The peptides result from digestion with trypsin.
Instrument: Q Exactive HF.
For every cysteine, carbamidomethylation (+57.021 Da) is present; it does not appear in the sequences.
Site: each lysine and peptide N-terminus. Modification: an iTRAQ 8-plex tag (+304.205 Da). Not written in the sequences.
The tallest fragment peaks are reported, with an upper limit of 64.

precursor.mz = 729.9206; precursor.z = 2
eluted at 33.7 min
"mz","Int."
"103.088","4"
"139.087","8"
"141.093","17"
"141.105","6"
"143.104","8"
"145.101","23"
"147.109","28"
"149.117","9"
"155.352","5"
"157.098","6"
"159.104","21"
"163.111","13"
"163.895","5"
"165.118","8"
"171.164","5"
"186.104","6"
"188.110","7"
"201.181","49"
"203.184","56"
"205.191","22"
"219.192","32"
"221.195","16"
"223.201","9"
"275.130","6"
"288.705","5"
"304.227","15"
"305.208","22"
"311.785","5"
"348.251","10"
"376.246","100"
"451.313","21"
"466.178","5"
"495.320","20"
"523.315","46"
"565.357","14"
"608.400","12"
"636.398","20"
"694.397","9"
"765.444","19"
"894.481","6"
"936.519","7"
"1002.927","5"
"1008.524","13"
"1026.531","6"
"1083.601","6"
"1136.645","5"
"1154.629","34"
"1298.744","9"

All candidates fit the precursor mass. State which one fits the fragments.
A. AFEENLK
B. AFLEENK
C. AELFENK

Chosen: B (AFLEENK). b and y ion matches: 6 for A, 11 for B and 8 for C.

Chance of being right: 99%
Fragment ions:
* 348.25 = a1
* 376.25 = b1
* 451.31 = y1
* 495.32 = a2
* 523.32 = b2
* 565.36 = y2
* 608.40 = a3
* 636.40 = b3
* 694.40 = y3
* 765.44 = b4
* 894.48 = b5
* 936.52 = y5
* 1008.52 = b6
* 1083.60 = y6